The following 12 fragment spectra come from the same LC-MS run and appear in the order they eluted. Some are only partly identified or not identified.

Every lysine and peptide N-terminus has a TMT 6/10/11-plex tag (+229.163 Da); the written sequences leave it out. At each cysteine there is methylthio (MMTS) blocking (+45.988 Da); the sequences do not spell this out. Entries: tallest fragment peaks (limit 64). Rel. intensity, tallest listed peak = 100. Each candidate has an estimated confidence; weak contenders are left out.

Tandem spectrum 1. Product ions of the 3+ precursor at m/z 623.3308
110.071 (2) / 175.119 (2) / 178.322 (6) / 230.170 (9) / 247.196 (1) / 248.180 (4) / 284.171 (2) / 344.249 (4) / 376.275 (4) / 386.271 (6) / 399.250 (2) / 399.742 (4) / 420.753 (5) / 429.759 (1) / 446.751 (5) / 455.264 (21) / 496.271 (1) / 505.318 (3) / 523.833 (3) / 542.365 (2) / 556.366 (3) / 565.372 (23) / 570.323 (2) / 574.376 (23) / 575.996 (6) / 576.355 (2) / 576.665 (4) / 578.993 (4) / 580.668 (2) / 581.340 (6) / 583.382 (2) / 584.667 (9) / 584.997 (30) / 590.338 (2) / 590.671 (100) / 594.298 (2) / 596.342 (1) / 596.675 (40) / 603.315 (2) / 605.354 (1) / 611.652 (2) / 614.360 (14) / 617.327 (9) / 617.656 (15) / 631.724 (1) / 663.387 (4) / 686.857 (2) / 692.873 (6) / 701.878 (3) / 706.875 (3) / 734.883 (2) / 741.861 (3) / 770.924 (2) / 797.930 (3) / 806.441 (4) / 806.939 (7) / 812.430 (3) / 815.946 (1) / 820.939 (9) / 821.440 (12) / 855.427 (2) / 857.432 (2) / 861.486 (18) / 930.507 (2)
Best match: RPSNRS(ph)PTSAEK
Confidence: 99%
Could also be: none close
Precursor mass error: -0.7 ppm; Matched intensity: 44%; Taxon: Mus musculus
Peak labels:
  230.170 tag ion
  376.275 y1
  386.271 b1
  420.753 b5²⁺
  455.264 b6-H3PO4²⁺
  505.318 y2
  542.365 a3
  576.355 y3
  590.671 precursor-H3PO4³⁺
  594.298 b8-H2O²⁺
  617.327 precursor-H2O³⁺
  617.656 precursor-NH3³⁺
  663.387 y4
  692.873 y11-H3PO4²⁺
  741.861 y11²⁺
  861.486 y6
  930.507 y7-H3PO4

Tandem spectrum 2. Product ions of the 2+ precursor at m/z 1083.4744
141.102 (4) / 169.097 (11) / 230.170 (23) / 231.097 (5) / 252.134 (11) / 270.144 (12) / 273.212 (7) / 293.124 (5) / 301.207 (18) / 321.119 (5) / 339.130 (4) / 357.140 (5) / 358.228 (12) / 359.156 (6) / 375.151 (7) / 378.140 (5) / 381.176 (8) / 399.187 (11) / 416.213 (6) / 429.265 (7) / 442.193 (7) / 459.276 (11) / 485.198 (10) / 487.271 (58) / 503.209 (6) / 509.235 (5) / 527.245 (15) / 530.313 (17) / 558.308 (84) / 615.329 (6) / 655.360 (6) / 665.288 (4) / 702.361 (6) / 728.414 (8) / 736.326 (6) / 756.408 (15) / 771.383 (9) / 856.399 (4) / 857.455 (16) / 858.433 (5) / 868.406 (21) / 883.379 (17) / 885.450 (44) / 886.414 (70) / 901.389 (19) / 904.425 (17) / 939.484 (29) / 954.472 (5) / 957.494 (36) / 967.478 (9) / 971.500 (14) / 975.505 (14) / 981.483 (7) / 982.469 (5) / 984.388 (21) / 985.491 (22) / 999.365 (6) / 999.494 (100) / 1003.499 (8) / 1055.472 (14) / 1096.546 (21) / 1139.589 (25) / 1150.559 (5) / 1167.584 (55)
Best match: AGEAPTENPAPATEQS(ph)SAE
Confidence: 50%
Could also be: AGEAPTENPAPATEQSS(ph)AE, probability 30%; AGEAPTENPAPAT(ph)EQSSAE, probability 15%
Taxon: Mus musculus
Peak labels (top candidate):
  141.102 int(AP-CO)
  169.097 int(AP)
  230.170 tag ion
  231.097 int(TE)
  252.134 int(APT-H2O)
  270.144 int(APT)
  273.212 a1
  301.207 b1
  358.228 b2
  359.156 int(TEQ)
  375.151 y4-H3PO4
  399.187 int(EAPT)
  442.193 int(PTEN)
  459.276 a3
  487.271 b3
  503.209 y5-H3PO4
  527.245 int(PATEQ)
  530.313 a4
  558.308 b4
  655.360 b5
  728.414 a6
  756.408 b6
  857.455 a7
  885.450 b7
  901.389 y9-H3PO4
  971.500 a8
  981.483 b8-H2O
  982.469 b8-NH3
  999.365 y9
  999.494 b8
  1096.546 b9
  1139.589 a10
  1150.559 b10-NH3
  1167.584 b10

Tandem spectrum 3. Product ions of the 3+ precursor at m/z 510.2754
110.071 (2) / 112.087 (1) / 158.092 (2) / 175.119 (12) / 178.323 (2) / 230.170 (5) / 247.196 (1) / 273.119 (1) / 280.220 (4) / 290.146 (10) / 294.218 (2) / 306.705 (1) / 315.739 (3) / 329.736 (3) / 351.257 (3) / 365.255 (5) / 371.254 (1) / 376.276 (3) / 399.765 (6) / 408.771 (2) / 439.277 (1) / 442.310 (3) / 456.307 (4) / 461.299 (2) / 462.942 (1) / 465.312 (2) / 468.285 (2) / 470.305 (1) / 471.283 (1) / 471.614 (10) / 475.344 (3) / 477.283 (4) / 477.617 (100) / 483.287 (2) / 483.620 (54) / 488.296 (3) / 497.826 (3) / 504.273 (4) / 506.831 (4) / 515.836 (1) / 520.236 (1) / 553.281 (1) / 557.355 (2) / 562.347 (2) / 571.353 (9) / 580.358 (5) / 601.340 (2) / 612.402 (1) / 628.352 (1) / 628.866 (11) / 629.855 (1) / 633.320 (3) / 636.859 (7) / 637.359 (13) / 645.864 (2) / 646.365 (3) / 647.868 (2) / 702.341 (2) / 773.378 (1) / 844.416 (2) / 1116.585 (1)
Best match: KAAS(ph)LTEDR
Confidence: 99%
Could also be: none close
Precursor mass error: -1.3 ppm; Matched intensity: 55%; Taxon: Mus musculus
Peak labels:
  112.087 R-NH3 immonium
  158.092 y1-NH3
  175.119 y1
  230.170 tag ion
  273.119 y2-NH3
  290.146 y2
  294.218 b1²⁺
  329.736 b2²⁺
  365.255 b3²⁺
  399.765 b4-H3PO4²⁺
  456.307 b5-H3PO4²⁺
  477.617 precursor-H3PO4³⁺
  504.273 precursor-H2O³⁺
  506.831 b6-H3PO4²⁺
  520.236 y4
  571.353 b7-H3PO4²⁺
  628.866 b8-H3PO4²⁺
  633.320 y5
  702.341 y6-H3PO4
  773.378 y7-H3PO4
  844.416 y8-H3PO4

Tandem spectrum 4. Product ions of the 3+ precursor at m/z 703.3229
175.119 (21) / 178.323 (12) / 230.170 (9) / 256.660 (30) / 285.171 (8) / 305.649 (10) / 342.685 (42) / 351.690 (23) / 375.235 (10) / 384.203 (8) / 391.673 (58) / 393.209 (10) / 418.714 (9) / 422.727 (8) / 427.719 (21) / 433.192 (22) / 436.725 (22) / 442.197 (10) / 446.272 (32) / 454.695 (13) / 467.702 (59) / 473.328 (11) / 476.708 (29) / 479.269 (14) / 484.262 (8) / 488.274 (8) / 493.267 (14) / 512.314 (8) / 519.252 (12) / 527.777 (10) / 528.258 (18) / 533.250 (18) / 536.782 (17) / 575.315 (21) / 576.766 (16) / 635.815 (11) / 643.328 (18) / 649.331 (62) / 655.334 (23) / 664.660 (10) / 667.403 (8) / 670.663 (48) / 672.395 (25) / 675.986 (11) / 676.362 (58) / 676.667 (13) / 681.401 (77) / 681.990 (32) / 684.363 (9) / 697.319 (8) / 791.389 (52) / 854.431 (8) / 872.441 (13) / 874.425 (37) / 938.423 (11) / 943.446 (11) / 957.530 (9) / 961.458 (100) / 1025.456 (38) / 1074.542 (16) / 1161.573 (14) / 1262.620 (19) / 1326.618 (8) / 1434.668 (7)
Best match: RGS(ph)GDTSISM(ox)DTEASIR
Confidence: 99%
Could also be: none close
Precursor mass error: +0.6 ppm; Matched intensity: 63%; Taxon: Mus musculus
Peak labels:
  175.119 y1
  230.170 tag ion
  256.660 b3-H3PO4²⁺
  285.171 b4-H3PO4²⁺
  305.649 b3²⁺
  342.685 b5-H3PO4²⁺
  375.235 y3
  391.673 b5²⁺
  393.209 b6-H3PO4²⁺
  433.192 b6-H2O²⁺
  436.725 b7-H3PO4²⁺
  442.197 b6²⁺
  446.272 y4
  476.708 b7-H2O²⁺
  493.267 b8-H3PO4²⁺
  512.314 b3-H3PO4
  533.250 b8-H2O²⁺
  536.782 b9-H3PO4²⁺
  575.315 y5
  576.766 b9-H2O²⁺
  670.663 precursor-H3PO4³⁺
  676.362 y6
  681.990 precursor-CH4SO³⁺
  684.363 b5-H3PO4
  697.319 precursor-H2O³⁺
  791.389 y7
  872.441 b7-H3PO4
  874.425 y8-CH4SO
  938.423 y8
  961.458 y9-CH4SO
  1025.456 y9
  1074.542 y10-CH4SO
  1161.573 y11-CH4SO
  1262.620 y12-CH4SO
  1326.618 y12
  1434.668 y14-CH4SO

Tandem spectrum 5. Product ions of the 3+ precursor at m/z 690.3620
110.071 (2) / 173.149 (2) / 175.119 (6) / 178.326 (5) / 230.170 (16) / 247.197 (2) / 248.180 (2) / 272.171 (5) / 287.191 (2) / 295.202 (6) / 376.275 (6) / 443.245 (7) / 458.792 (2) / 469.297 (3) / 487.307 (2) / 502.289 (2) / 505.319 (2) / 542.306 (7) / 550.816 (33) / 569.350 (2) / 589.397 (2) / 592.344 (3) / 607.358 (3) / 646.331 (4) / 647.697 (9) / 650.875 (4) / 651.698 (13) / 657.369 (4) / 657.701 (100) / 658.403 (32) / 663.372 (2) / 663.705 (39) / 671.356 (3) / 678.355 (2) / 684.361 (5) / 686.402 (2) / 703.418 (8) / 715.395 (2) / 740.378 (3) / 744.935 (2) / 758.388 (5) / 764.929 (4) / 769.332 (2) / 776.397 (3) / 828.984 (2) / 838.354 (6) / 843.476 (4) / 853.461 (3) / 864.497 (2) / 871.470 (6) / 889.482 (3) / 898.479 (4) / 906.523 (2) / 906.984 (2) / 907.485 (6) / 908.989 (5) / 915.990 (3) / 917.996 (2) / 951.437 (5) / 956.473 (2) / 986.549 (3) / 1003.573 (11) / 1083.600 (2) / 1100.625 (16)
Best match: GSS(ph)VESLPPTSEGKR
Confidence: 55%
Could also be: GS(ph)SVESLPPTSEGKR, probability 40%
Taxon: Mus musculus
Peak labels (top candidate):
  175.119 y1
  230.170 tag ion
  287.191 b1
  295.202 y3²⁺
  443.245 b3-H3PO4
  502.289 y7²⁺
  550.816 y8²⁺
  589.397 y3
  607.358 y9²⁺
  650.875 y10²⁺
  657.701 precursor-H3PO4³⁺
  671.356 b5-H3PO4
  684.361 precursor-H2O³⁺
  715.395 y11²⁺
  758.388 b6-H3PO4
  764.929 y12²⁺
  769.332 b5
  838.354 b6-H2O
  871.470 b7-H3PO4
  906.523 y6
  951.437 b7-H2O
  986.549 y7-NH3
  1003.573 y7
  1083.600 y8-NH3
  1100.625 y8

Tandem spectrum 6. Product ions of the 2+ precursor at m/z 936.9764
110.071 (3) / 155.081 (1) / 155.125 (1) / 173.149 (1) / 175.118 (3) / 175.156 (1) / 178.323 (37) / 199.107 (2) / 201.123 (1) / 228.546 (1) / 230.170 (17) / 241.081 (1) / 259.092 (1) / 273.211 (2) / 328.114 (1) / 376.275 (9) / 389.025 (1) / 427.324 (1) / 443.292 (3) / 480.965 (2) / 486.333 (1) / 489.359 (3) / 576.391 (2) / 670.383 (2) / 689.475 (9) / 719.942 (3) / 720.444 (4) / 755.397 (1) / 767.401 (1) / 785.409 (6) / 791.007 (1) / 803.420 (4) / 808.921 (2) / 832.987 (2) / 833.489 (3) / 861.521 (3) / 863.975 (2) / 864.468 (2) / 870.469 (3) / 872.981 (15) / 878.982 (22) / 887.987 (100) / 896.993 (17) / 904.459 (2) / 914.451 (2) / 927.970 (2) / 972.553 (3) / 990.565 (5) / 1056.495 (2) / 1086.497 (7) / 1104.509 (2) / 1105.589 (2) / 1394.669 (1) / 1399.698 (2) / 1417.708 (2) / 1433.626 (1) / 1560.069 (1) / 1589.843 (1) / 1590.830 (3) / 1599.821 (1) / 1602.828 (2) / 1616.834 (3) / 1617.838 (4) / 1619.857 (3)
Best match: GRASS(ph)DEGDLSLK
Confidence: 55%
Could also be: GRAS(ph)SDEGDLSLK, probability 40%
Taxon: Mus musculus
Peak labels (top candidate):
  201.123 int(LS)
  230.170 tag ion
  376.275 y1
  443.292 b2
  486.333 a3
  489.359 y2
  576.391 y3
  670.383 b5-H3PO4
  689.475 y4
  785.409 b6-H3PO4
  861.521 y6
  887.987 precursor-H3PO4²⁺
  914.451 b7-H3PO4
  927.970 precursor-H2O²⁺
  972.553 y7-H2O
  990.565 y7
  1086.497 b9-H3PO4
  1105.589 y8
  1399.698 b12-H3PO4

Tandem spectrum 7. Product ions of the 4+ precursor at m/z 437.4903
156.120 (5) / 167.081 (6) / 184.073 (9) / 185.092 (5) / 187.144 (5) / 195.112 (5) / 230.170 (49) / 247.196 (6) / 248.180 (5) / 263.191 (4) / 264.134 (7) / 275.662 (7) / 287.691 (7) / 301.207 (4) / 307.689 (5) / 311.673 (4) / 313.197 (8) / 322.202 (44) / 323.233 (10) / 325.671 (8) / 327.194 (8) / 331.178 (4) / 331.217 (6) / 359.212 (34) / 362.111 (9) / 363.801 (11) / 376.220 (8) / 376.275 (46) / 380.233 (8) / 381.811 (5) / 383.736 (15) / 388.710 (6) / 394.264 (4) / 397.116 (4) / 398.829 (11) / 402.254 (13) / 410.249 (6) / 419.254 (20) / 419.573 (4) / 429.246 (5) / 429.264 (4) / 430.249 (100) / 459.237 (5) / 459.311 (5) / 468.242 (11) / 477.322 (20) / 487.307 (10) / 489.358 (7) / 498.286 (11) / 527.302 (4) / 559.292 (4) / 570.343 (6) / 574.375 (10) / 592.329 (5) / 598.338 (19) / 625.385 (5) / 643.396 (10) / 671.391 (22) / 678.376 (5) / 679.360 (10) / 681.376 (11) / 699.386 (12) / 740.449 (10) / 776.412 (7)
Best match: EAPATLPPS(ph)PTK
Confidence: 99%
Could also be: none close
Precursor mass error: -2.8 ppm; Matched intensity: 64%; Taxon: Mus musculus
Peak labels:
  195.112 int(PP)
  230.170 tag ion
  287.691 y3²⁺
  322.202 y4-H3PO4²⁺
  331.217 a1
  359.212 b1
  362.111 int(PPS(ph))
  376.275 y1
  402.254 a2
  419.254 y6-H3PO4²⁺
  430.249 b2
  459.237 y6-H2O²⁺
  459.311 y2-H2O
  468.242 y6²⁺
  477.322 y2
  527.302 b3
  570.343 a4
  574.375 y3
  598.338 b4
  643.396 y4-H3PO4
  671.391 a5
  681.376 b5-H2O
  699.386 b5
  740.449 y5-H3PO4

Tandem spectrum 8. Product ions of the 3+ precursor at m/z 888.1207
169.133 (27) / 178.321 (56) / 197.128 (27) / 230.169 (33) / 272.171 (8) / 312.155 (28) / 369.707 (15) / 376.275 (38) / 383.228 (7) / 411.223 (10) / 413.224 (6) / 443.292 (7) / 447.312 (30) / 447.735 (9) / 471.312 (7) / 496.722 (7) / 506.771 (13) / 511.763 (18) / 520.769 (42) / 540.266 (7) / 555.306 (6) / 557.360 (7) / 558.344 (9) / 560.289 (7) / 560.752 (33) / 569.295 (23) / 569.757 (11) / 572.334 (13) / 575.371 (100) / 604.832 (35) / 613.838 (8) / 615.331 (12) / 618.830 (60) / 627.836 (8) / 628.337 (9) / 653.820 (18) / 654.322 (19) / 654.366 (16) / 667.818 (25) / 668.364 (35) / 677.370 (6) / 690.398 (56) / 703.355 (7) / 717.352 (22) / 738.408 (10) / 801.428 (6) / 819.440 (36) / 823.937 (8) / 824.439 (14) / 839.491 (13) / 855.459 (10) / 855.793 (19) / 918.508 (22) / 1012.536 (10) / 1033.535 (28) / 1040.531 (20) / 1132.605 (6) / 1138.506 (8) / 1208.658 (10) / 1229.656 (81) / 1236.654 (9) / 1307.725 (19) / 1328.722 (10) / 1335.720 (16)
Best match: GREPS(ph)SSQPVVPVDVEDQAK
Confidence: 95%
Could also be: GREPSS(ph)SQPVVPVDVEDQAK, probability 5%
Precursor mass error: -0.5 ppm; Matched intensity: 77%; Taxon: Mus musculus
Peak labels (top candidate):
  169.133 int(PV-CO)
  197.128 int(PV)
  230.169 tag ion
  312.155 int(PVD)
  369.707 b5-H3PO4²⁺
  376.275 y1
  411.223 int(VPVD)
  413.224 b6-H3PO4²⁺
  443.292 b2
  447.312 y2
  496.722 b7-H2O²⁺
  520.769 b8-H3PO4²⁺
  540.266 int(PVDVE)
  555.306 b3-NH3
  557.360 y3-H2O
  558.344 y3-NH3
  560.752 b8-H2O²⁺
  569.295 b9-H3PO4²⁺
  569.757 b8²⁺
  572.334 b3
  575.371 y3
  615.331 y9²⁺
  618.830 b10-H3PO4²⁺
  667.818 b10²⁺
  668.364 b11-H3PO4²⁺
  690.398 y4
  717.352 b11²⁺
  738.408 b5-H3PO4
  801.428 y5-H2O
  819.440 y5
  823.937 b14-H3PO4²⁺
  824.439 b14-H3PO4²⁺ 13C
  855.459 precursor-H3PO4³⁺
  855.793 precursor-H3PO4³⁺ 13C
  918.508 y6
  1033.535 y7
  1040.531 b8-H3PO4
  1132.605 y8
  1138.506 b8
  1229.656 y9
  1236.654 b10-H3PO4
  1328.722 y10
  1335.720 b11-H3PO4

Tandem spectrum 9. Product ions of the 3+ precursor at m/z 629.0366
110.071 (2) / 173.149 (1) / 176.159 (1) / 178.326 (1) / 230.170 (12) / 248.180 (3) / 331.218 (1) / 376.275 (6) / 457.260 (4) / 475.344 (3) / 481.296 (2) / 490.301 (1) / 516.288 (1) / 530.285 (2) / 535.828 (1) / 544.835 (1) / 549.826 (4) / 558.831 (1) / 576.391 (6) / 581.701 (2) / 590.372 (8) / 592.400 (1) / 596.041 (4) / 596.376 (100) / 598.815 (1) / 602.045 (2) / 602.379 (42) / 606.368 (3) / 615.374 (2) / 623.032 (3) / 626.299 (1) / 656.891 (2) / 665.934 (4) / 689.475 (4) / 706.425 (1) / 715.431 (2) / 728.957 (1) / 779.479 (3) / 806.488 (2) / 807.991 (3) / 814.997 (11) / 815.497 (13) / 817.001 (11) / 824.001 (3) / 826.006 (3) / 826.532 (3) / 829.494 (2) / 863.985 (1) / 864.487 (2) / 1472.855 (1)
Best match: TGS(ph)FKHLTVK
Confidence: 99%
Could also be: none close
Precursor mass error: +2.0 ppm; Matched intensity: 56%
Peak labels:
  110.071 H immonium
  230.170 tag ion
  331.218 b1
  376.275 y1
  457.260 b3-H3PO4
  475.344 y2
  481.296 b5-H3PO4²⁺
  530.285 b5²⁺
  549.826 b6-H3PO4²⁺
  576.391 y3
  592.400 y6²⁺
  596.376 precursor-H3PO4³⁺
  598.815 b6²⁺
  606.368 b7-H3PO4²⁺
  623.032 precursor-H2O³⁺
  656.891 b8-H3PO4²⁺
  665.934 y7²⁺
  689.475 y4
  706.425 b9-H3PO4²⁺
  728.957 y9-H3PO4²⁺
  826.532 y5

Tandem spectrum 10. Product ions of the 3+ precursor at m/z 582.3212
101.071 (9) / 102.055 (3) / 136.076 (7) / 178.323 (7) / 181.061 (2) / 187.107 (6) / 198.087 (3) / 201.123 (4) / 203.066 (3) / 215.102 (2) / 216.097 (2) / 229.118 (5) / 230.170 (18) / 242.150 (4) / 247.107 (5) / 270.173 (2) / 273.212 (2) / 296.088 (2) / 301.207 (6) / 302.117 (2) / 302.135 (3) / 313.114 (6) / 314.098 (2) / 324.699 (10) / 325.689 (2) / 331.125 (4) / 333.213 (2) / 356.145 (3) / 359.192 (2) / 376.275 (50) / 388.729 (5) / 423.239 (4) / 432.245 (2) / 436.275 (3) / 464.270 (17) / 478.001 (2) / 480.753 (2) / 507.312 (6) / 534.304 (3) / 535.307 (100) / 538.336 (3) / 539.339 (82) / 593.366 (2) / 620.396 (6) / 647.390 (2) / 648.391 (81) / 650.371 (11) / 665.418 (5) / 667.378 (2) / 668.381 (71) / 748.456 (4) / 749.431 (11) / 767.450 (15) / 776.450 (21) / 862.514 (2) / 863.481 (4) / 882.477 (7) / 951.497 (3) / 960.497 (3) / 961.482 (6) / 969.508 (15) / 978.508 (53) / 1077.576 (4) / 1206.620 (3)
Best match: AYALQSDVEYK
Confidence: 99%
Could also be: none close
Precursor mass error: -1.8 ppm; Matched intensity: 89%; Taxon: Mus musculus
Peak labels:
  101.071 Q immonium
  102.055 E immonium
  136.076 Y immonium
  187.107 int(DV-CO)
  198.087 int(QS-H2O)
  201.123 int(VE-CO)
  203.066 int(SD)
  215.102 int(DV)
  216.097 int(QS)
  229.118 int(VE)
  230.170 tag ion
  242.150 int(LQ)
  270.173 y2²⁺
  273.212 a1
  301.207 b1
  302.135 int(SDV)
  313.114 int(QSD-H2O)
  325.689 y3-H2O²⁺
  331.125 int(QSD)
  376.275 y1
  436.275 a2
  464.270 b2
  507.312 a3
  535.307 b3
  539.339 y2
  620.396 a4
  648.391 b4
  650.371 y3-H2O
  668.381 y3
  748.456 a5
  767.450 y4
  776.450 b5
  863.481 b6
  882.477 y5
  951.497 y6-H2O
  960.497 b7-H2O
  961.482 b7-NH3
  969.508 y6
  978.508 b7
  1077.576 b8
  1206.620 b9

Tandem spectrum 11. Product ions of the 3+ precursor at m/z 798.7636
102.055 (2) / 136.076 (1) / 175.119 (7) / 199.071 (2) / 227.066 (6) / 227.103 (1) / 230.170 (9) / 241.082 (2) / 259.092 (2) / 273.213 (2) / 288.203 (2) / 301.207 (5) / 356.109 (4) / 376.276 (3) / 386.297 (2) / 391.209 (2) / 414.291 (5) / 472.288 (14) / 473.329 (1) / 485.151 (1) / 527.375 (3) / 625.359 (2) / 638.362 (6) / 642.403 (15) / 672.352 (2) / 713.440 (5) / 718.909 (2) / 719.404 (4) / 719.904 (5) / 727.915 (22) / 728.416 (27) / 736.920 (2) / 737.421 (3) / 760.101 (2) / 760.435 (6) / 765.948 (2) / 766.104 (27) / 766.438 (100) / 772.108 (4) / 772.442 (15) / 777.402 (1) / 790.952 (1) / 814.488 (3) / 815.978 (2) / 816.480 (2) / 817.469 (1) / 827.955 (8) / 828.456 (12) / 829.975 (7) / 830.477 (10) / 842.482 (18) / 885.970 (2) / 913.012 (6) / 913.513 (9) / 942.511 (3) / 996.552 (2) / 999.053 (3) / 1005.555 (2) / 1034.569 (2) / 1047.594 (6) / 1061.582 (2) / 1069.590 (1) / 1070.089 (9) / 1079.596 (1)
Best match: AILDAEPGPRPALQPS(ph)PSIR
Confidence: 99%
Could also be: none close
Precursor mass error: +0.8 ppm; Matched intensity: 54%; Taxon: Mus musculus
Peak labels:
  102.055 E immonium
  175.119 y1
  230.170 tag ion
  273.213 a1
  288.203 y2
  301.207 b1
  386.297 a2
  414.291 b2
  472.288 y4
  527.375 b3
  625.359 b10²⁺
  638.362 y6-H3PO4
  642.403 b4
  713.440 b5
  727.915 y14-H3PO4²⁺
  728.416 y14-H3PO4²⁺ 13C
  765.948 b13²⁺
  766.104 precursor-H3PO4³⁺
  814.488 a6
  827.955 y16-H3PO4²⁺
  828.456 y16-H3PO4²⁺ 13C
  829.975 b14²⁺
  830.477 b14²⁺ 13C
  842.482 b6
  913.012 b16-H3PO4²⁺
  913.513 b16-H3PO4²⁺ 13C
  996.552 b8
  1047.594 y10-H3PO4

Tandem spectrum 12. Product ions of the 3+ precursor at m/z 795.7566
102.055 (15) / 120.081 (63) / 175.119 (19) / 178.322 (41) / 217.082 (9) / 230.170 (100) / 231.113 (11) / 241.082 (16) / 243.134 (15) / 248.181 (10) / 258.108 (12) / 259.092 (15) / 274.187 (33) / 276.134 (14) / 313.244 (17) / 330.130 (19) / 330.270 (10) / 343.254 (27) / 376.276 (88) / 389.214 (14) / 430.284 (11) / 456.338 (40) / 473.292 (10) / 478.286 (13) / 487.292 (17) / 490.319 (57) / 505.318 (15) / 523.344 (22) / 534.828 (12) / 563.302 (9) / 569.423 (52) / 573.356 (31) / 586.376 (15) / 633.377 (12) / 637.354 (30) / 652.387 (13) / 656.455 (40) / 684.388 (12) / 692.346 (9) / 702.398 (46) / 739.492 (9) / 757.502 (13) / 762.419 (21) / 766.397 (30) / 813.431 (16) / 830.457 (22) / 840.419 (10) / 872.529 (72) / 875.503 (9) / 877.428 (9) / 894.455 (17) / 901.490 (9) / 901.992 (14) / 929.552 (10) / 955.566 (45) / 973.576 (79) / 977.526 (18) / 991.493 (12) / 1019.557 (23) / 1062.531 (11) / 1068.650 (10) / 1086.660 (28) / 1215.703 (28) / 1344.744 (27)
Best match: LILSTDTLEEFQEM(ox)NK
Confidence: 99%
Could also be: none close
Precursor mass error: -3.0 ppm; Matched intensity: 70%; Taxon: Mus musculus
Peak labels:
  102.055 E immonium
  120.081 F immonium
  217.082 int(TD)
  230.170 tag ion
  241.082 int(EE-H2O)
  243.134 int(LE)
  258.108 int(QE)
  259.092 int(EE)
  276.134 int(FQ)
  343.254 b1
  376.276 y1
  456.338 b2
  473.292 y2-NH3
  490.319 y2
  569.423 b3
  573.356 y3-CH4SO
  637.354 y3
  656.455 b4
  702.398 y4-CH4SO
  739.492 b5-H2O
  757.502 b5
  766.397 y4
  830.457 y5-CH4SO
  872.529 b6
  877.428 y5-NH3
  894.455 y5
  955.566 b7-H2O
  973.576 b7
  977.526 y6-CH4SO
  1068.650 b8-H2O
  1086.660 b8
  1215.703 b9
  1344.744 b10

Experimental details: Sample source (organism): Mus musculus. Tissue proteins extracted, trypsin digested, TMT 10-plex labeled and pooled; acetyl-lysine immunoaffinity enrichment, then TiO2 phosphopeptide enrichment of flow-through; 2D nanoLC-MS/MS on Dionex UltiMate 3000 with Orbitrap Fusion Lumos, MS2 quantification. Experimental condition: strain: C57BL/6J; material: quadriceps muscle; extract: TiO2 phosphopeptide enrichment (acetyl-lysine flow-through); sex: female; mixed groups: young, aged, aged + Corylin, pooled reference. Proteolytic enzyme: trypsin. The instrument was Orbitrap Fusion Lumos.